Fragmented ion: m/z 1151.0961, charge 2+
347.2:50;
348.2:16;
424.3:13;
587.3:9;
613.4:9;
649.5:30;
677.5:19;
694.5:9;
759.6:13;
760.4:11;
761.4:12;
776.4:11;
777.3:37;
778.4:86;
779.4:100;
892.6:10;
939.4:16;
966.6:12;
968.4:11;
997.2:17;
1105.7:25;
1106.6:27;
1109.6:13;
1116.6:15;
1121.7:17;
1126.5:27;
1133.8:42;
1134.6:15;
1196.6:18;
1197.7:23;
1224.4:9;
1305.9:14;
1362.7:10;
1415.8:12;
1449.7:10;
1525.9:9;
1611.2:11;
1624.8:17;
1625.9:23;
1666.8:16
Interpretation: [Gln->pyro-Glu]-QVAAALVQAGNVAEGYVNGM[Oxidation]LAR
Match probability: 90%
Modifications: cyclisation to pyroglutamate on the N-terminus and oxidation on M20
Molecular formula: C99H161N29O32S
Mass error: +8.4 ppm
Explained intensity: 22%
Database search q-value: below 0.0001
Source protein: Multiphosphoryl transfer protein (fruB, P69812)
Organism: Escherichia coli
Neutral mass: 2300.178 Da
Fragment matches: y6 = 677.5, y7 = 776.4, y8 = 939.4, y11 = 1196.6, b5 = 424.3, b10 = 892.6, b12 = 1105.7, b14 = 1305.9, b15 = 1362.7, b16 = 1525.9, b17 = 1624.8, y7-NH3 = 759.6, y14-NH3 = 1449.7

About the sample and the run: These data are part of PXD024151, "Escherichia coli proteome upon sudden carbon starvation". The sample analysed here came from Escherichia coli. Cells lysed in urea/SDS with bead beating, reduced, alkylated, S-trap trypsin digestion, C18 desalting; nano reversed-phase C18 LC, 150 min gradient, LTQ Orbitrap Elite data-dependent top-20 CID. Recorded for this sample: material: cells. Protease: trypsin. Which instrument and fragmentation? LTQ Orbitrap Elite and CID. Fragment m/z values are accurate only to about 0.5.